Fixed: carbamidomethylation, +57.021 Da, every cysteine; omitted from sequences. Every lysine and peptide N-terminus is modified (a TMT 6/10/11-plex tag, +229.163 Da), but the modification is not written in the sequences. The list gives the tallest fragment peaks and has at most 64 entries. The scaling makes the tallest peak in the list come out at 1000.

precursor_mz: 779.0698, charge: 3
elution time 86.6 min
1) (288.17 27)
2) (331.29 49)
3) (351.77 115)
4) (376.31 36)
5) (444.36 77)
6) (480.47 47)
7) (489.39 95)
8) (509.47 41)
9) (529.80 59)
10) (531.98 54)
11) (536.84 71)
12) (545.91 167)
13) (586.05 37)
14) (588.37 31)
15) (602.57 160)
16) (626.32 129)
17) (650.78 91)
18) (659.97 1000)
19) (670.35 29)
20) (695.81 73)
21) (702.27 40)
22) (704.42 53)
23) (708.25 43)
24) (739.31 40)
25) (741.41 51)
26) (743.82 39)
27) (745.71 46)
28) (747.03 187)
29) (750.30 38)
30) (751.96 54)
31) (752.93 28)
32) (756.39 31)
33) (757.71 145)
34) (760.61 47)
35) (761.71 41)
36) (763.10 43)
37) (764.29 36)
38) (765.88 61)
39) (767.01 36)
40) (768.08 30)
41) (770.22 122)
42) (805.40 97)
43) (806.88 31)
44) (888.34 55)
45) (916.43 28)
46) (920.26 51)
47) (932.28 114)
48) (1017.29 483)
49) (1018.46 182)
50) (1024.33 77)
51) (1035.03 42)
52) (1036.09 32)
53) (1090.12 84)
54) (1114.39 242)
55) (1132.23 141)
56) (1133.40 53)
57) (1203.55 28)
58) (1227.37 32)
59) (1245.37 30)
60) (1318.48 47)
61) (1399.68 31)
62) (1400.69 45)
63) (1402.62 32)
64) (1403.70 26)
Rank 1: RGSGDTSSLIDPDTSLSELR
Reliability: 99%
Molecular formula: C93[13C]4H164N27[15N]O38; Calculated mass: 2334.1866 Da; Matched intensity: 60%; Bond coverage: 9 of 19; Protein match: Leucine-rich repeat flightless-interacting protein 2 (LRRFIP2, Q9Y608); Species: Homo sapiens; Observed mass: 2334.188 Da
Assigned peaks:
288.17 → y2
351.77 → b5++
489.39 → b8++
545.91 → b9++
602.57 → b10++
650.78 → b11-H2O++
659.97 → b11++
702.27 → b5
708.25 → b12++
765.88 → b13++
805.40 → y7
916.43 → b16++
920.26 → y8
1017.29 → y9
1018.46 → y9 isotope
1024.33 → b18++
1090.12 → b9
1114.39 → y10-H2O
1132.23 → y10
1133.40 → y10 isotope
1203.55 → b10
1245.37 → y11
1318.48 → b11

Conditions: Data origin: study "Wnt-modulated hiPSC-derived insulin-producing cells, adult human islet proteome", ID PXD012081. Source organism: Homo sapiens. Experimental condition: run type: fraction series; material: hiPSC-derived pancreatic endocrine cells and adult pancreatic islets (mixed in TMT pool); extract: basic pH reversed-phase peptide fraction. Peptides were generated by digestion with trypsin. Precursors were fragmented using CID; instrument: Orbitrap Fusion. MS2 resolution: low (0.5 m/z tolerance).